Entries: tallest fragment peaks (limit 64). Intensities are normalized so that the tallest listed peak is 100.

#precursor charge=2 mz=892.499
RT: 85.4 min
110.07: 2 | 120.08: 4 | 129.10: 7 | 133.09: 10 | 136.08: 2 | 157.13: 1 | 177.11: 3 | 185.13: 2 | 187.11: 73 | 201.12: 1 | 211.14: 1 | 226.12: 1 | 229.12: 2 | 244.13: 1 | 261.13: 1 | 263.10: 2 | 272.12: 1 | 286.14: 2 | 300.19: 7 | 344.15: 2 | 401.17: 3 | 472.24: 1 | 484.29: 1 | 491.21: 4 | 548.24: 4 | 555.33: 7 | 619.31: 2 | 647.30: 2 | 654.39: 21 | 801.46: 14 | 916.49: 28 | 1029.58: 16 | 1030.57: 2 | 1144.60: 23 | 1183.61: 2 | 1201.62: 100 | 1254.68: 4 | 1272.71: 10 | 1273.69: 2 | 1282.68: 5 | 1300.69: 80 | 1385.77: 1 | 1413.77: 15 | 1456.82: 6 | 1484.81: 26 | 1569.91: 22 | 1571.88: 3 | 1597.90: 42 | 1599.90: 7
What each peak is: 187.11 is y2 +PA; 300.19 is y3 +L; 484.29 is b4; 555.33 is b5 +A; 654.39 is b6 +V; 801.46 is b7 +F; 916.49 is b8 +D; 1029.58 is b9 +L; 1144.60 is b10 +D; 1201.62 is b11 +G; 1300.69 is b12 +V; 1413.77 is b13 +L; 1484.81 is b14 +A; 1597.90 is b15 +L; 1183.61 is b11-H2O; 1282.68 is b12-H2O; 1385.77 is a13; 1456.82 is a14; 157.13 is internal LA-CO; 185.13 is internal LA; 201.12 is internal DL-CO; 211.14 is internal LP; 229.12 is internal DL; 263.10 is internal FD; 272.12 is internal DGV; 286.14 is internal LDG; 344.15 is internal DLD; 401.17 is internal DLDG; 491.21 is internal FDLD; 120.08 is Imm-F
Proposed peptide: [Acetyl]-TLRAAVFDLDGVLALPA, 99%
Modifications: acetylation on the N-terminus; Calculated monoisotopic mass: 1782.9880 Da; Share of listed intensity explained: 85%; Backbone bonds with an ion: 12 of 16; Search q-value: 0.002; Protein: Bifunctional epoxide hydrolase 2 (EPHX2, P34913); Taxon: Homo sapiens; Observed mass: 1782.983 Da; Order not shown by the fragments: T1-A4, P16-A17

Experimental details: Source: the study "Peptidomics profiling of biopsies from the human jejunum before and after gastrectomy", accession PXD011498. Source organism: Homo sapiens. The sample: material: jejunum biopsy tissue; extract: peptides, guanidine HCl homogenate, acetonitrile precipitation, HLB solid phase extraction, reduced and alkylated. The peptides under study were measured in the absence of a protease digestion step. Source instrument: Q Exactive.